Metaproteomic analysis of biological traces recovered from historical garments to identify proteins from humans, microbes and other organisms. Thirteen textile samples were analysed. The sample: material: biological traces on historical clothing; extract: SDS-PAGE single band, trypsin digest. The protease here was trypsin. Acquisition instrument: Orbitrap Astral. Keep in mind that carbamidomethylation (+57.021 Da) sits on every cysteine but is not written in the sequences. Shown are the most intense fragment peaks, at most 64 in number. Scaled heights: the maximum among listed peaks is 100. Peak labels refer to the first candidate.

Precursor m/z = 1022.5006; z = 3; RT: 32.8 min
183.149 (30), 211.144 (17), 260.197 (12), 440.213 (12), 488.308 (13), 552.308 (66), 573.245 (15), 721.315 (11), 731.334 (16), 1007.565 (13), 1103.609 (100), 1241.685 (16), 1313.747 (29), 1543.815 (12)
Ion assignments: 183.149 (int. PI-CO) | 211.144 (int. PI) | 260.197 (y2+) | 488.308 (y4+) | 552.308 (y10++) | 721.315 (b7+) | 1103.609 (y10+) | 1313.747 (y12+)
Suggested sequence: QTTDAGFGQSTCVGIGGDPIPGSNFIDILK
Estimated confidence: 60%
Measured neutral mass: 3064.480 Da